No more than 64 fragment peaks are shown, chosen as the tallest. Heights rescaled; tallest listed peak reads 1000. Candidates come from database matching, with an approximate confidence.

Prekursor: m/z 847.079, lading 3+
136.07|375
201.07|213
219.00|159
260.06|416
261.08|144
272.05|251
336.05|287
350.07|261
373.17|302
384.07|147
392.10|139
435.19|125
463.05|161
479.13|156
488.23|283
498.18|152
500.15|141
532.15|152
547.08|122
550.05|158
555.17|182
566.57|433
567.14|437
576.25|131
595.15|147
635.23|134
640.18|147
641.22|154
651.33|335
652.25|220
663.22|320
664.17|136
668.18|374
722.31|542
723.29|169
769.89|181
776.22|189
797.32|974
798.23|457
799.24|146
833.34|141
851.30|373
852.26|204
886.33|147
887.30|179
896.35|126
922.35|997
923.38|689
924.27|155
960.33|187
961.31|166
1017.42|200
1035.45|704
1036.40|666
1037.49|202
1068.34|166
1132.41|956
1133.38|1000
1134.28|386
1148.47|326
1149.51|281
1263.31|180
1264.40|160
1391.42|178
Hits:
#1 M[+15.9949]VHNGIEYGDMQLIAEAYDLLK [very high, 99%]
Modified residues: oxidation on M1
Cleavages seen: 17 of 21
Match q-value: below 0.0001
Precursor neutral mass: 2538.215 Da
Peak assignments: 922.35: y8 | 797.32: b7 | 1132.41: b10 | 1035.45: y9 | 923.38: y8 13C | 722.31: y6 | 798.23: b7 13C | 567.14: b10(2+) | 260.06: y2 | 136.07: Imm-Y | 668.18: b6 | 851.30: y7 | 651.33: y5 | 1148.47: y10 | 373.17: y3 | 488.23: y4 | 1149.51: y10 13C | 852.26: y7 13C | 960.33: b8 | 555.17: b5 | 1263.31: b11 | 1391.42: b12 | 723.29: y6 13C | 1264.40: b11 13C | 219.00: a2 | 498.18: b4 | 640.18: a6 | 384.07: b3 | 833.34: y7-H2O

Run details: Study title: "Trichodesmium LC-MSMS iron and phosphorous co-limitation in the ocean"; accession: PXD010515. The biological source of the sample is Trichodesmium erythraeum IMS101. The digest was prepared with trypsin. Tandem mass spectra were obtained on Orbitrap Fusion. Low-resolution MS/MS; allow 0.5 m/z on fragment masses.